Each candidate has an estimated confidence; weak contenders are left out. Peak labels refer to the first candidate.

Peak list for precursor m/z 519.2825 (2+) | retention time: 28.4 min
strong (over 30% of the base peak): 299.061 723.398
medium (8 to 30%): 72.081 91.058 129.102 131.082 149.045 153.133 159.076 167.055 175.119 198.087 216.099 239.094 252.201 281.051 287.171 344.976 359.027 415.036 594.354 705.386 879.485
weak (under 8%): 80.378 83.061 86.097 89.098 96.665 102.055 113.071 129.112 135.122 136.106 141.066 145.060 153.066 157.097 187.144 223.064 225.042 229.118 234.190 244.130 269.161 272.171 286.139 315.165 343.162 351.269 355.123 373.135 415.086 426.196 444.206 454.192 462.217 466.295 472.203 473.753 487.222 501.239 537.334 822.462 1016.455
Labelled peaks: 153.133 (y1); 252.201 (y2); 351.269 (y3); 466.295 (y4); 537.334 (y5); 594.354 (y6); 723.398 (y7); 822.462 (y8); 879.485 (y9); 159.076 (b2); 216.099 (b3); 315.165 (b4); 444.206 (b5); 135.122 (y1-H2O); 136.106 (y1-NH3); 234.190 (y2-H2O); 705.386 (y7-H2O); 141.066 (b2-H2O); 198.087 (b3-H2O); 426.196 (b5-H2O); 131.082 (a2); 287.171 (a4); 129.102 (internal GV-CO); 145.060 (internal SG); 157.097 (internal GV); 229.118 (internal VE); 244.130 (internal SGV); 286.139 (internal GVE); 343.162 (internal GVEG); 373.135 (internal EGAD); 72.081 (imm. V); 102.055 (imm. E)
Proposed peptides:
1. ASGVEGADVVK(+6) (prob. 99%)
Elemental formula: C37[13C]6H74N12O17
Bond coverage: 9 of 10
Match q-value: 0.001
Protein: Hexokinase-1 (Hk1, P17710)
Observed mass: 1036.550 Da
Order not shown by the fragments: A1-S2

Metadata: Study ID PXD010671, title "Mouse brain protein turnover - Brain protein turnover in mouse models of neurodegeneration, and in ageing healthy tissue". Organism(s): Mus musculus. The sample: medium: heavy lysine (13C6-lysine) diet. The digest was prepared with trypsin. Instrument: Q Exactive (fragmentation by HCD).